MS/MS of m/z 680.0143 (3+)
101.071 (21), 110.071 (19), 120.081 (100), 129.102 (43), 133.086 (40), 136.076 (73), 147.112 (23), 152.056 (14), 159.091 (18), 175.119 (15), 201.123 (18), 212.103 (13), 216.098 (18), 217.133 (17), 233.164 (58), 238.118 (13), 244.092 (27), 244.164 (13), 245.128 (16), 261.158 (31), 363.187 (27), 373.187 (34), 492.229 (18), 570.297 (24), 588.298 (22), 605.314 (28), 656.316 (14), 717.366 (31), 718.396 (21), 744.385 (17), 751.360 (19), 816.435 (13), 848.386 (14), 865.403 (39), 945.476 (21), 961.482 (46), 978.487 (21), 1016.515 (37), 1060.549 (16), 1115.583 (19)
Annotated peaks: 101.071 imm. Q | 129.102 y1-H2O | 136.076 imm. Y | 147.112 y1 | 363.187 y3 | 492.229 y4 | 588.298 b6 | 605.314 y5 | 717.366 b13++ | 718.396 y6 | 751.360 b7 | 865.403 b8 | 961.482 y8 | 978.487 b9 | 1060.549 y9
Rank 1: KTEASAYNLVDQILESEK - confident
PTMs: none
Monoisotopic mass: 2037.0266 Da
Error: -2.7 ppm
Share of listed intensity explained: 42%
Bond coverage: 10 of 17
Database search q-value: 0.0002

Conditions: The biological material was derived from Drosophila melanogaster. The peptides come from proteins digested with trypsin. The measurements used Q Exactive as the mass spectrometer and HCD for fragmentation.